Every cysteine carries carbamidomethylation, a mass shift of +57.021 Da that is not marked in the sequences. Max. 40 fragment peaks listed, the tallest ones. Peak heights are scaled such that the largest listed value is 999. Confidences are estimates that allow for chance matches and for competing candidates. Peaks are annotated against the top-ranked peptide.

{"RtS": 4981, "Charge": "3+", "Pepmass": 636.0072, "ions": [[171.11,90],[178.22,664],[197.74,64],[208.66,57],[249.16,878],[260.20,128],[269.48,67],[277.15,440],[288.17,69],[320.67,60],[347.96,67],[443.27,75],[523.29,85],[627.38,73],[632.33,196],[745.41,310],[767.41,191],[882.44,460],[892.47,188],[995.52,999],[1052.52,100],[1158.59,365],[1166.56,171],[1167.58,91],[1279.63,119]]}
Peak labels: y6 (745.41); y5 (632.33); y7 (892.47); y9 (1166.56); y2 (260.20); y10 (1279.63); y8 (1052.52); b2 (171.11); b5 (627.38)
Match: IGLTK[GG]LNCFLEQDLK
ID confidence: 0.99
PTMs: a diglycine remnant of ubiquitin on K5
Formula: C84H140N22O26S
Calculated mass: 1905.0030 Da
Precursor mass error: -1.7 ppm
Explained intensity: 23%
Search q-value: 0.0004
Protein: Kinesin-like protein KIF11 (KIF11, P52732)
Precursor neutral mass: 1905.000 Da

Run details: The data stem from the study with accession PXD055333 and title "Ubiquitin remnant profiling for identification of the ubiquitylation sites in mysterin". Sample: Homo sapiens. Sample details: strain: HEK293T; material: cells; genotype: mysterin RZ finger mutant (H4509A) overexpression; extract: K-ε-GG ubiquitin remnant peptide enrichment. The proteins had been digested by trypsin. Fragmentation: HCD; instrument: Orbitrap Fusion Lumos.